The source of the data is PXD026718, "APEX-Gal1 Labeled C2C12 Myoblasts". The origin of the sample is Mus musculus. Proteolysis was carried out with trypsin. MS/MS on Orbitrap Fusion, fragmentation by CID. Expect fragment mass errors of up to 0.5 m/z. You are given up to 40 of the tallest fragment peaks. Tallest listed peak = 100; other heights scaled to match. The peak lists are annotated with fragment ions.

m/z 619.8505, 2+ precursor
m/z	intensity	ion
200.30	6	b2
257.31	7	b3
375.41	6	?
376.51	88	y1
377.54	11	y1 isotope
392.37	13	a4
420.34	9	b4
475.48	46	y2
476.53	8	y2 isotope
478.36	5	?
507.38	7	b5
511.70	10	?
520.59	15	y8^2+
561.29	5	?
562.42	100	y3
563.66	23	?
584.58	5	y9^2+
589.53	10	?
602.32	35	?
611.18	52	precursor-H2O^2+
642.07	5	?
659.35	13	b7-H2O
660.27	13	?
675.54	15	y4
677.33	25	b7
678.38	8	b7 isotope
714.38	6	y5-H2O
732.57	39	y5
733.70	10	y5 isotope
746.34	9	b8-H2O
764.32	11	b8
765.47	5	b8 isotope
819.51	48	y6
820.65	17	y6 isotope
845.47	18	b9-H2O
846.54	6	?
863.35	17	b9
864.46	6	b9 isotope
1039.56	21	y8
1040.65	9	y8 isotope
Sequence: AQGYSGLSVK(tmt) [0.99]
Mods: a TMT 6/10/11-plex tag on K10
Theoretical neutral mass: 1237.6869 Da
Error: -0.4 ppm
Bonds covered: 9 of 9
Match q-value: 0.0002